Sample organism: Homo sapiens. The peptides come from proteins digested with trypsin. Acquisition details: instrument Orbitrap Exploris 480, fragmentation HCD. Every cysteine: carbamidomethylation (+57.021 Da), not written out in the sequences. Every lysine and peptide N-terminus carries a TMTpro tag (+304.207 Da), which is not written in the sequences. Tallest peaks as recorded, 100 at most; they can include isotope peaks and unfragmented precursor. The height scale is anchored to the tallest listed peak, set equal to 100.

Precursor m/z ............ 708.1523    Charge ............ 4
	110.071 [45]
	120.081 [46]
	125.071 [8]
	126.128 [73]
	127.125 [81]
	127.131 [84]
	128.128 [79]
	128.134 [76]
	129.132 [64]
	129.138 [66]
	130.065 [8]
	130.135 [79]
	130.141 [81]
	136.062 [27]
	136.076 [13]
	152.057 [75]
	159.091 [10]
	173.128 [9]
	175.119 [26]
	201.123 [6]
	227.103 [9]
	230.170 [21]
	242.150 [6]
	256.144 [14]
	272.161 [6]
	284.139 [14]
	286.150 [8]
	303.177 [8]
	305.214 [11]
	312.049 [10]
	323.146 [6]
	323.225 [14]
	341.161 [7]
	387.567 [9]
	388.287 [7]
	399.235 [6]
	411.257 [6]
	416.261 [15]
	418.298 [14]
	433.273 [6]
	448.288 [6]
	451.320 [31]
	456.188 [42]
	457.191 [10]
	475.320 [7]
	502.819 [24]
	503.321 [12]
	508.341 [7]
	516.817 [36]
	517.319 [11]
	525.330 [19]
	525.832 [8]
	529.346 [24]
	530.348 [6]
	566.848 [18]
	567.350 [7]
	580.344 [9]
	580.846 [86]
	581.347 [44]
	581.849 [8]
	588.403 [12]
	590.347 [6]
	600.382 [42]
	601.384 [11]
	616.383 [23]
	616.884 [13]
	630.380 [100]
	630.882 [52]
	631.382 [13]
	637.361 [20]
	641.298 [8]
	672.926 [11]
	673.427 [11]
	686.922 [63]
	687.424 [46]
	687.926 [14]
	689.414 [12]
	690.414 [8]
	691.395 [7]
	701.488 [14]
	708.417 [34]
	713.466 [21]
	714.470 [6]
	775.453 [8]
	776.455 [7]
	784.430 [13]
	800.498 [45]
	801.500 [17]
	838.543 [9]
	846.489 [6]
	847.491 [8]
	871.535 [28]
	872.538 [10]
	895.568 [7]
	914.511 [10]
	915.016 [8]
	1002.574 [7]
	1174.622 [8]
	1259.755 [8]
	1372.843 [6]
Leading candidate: IGLIHGHQVIPWGDMASLALLQR
Confidence: 0.99
Mods: only the fixed ones; Chemical formula: C123[13C]7H210N34[15N]2O32S; Calculated monoisotopic mass: 2828.5808 Da; Mass error: -0.3 ppm; Matched intensity: 75%; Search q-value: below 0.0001; Protein: Vacuolar protein sorting-associated protein 29 (VPS29, Q9UBQ0); Residues: 82-104; Species: Homo sapiens; Order not shown by the fragments: P11-W12, G13-D14
Labelled peaks:
m/z 175.119: y1
m/z 303.177: y2
m/z 416.261: y3
m/z 529.346: y4
m/z 600.382: y5
m/z 713.466: y6
m/z 800.498: y7
m/z 871.535: y8
m/z 1002.574: y9
m/z 1174.622: y11
m/z 418.298: b1
m/z 475.320: b2
m/z 588.403: b3
m/z 701.488: b4
m/z 838.543: b5
m/z 895.568: b6
m/z 448.288: b6(2+)
m/z 516.817: b7(2+)
m/z 580.846: b8(2+)
m/z 387.567: b8(3+)
m/z 1259.755: b9
m/z 630.380: b9(2+)
m/z 1372.843: b10
m/z 686.922: b10(2+)
m/z 914.511: b14(2+)
m/z 286.150: y2-NH3
m/z 399.235: y3-NH3
m/z 173.128: int. SL-CO
m/z 201.123: int. SL
m/z 242.150: int. LQ
m/z 256.144: int. PW-CO
m/z 272.161: int. ASL
m/z 284.139: int. PW
m/z 323.146: int. GHQ
m/z 341.161: int. PWG
m/z 456.188: int. PWGD
m/z 110.071: imm H
m/z 159.091: imm W
m/z 305.214: tag ion
m/z 126.128: reporter
m/z 127.125: reporter
m/z 127.131: reporter
m/z 128.128: reporter
m/z 128.134: reporter
m/z 129.132: reporter
m/z 129.138: reporter
m/z 130.135: reporter
m/z 130.141: reporter
m/z 457.191: int. PWGD+i
m/z 517.319: b7(2+)+i
m/z 530.348: y4+i
m/z 581.347: b8(2+)+i
m/z 581.849: b8(2+)+2i
m/z 601.384: y5+i
m/z 630.882: b9(2+)+i
m/z 631.382: b9(2+)+2i
m/z 687.424: b10(2+)+i
m/z 687.926: b10(2+)+2i
m/z 714.470: y6+i
m/z 801.500: y7+i
m/z 872.538: y8+i
m/z 915.016: b14(2+)+i